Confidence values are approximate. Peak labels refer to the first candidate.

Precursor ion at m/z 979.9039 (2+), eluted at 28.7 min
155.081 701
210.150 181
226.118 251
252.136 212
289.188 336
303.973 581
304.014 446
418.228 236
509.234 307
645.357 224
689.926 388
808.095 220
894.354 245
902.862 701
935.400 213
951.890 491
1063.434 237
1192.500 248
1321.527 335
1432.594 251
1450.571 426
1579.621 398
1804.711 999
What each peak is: 1804.711 = y15, 155.081 = b2, 902.862 = y15++, 1450.571 = y12, 1579.621 = y13, 289.188 = y3, 1321.527 = y11, 509.234 = b5, 226.118 = internal-PQ, 1192.500 = y10, 894.354 = y15-NH3++, 1063.434 = y9, 418.228 = y4, 252.136 = b3
Best hit: GPPQEEEEEEEEEEAAK, probability 0.99
Modifications: none
Precursor error: +1.0 ppm
Explained intensity: 65%
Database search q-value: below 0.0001
From protein: Hepatoma-derived growth factor (HDGF, Q9XSK7)
Position in protein: 209-225
Organism: Bos taurus
Measured neutral mass: 1957.793 Da

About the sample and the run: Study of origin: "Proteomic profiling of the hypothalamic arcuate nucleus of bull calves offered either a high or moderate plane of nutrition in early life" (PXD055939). Biological source: Bos taurus. The sample: material: hypothalamic arcuate nucleus. Enzyme used for proteolysis: trypsin. Which instrument and fragmentation? Q Exactive HF and HCD.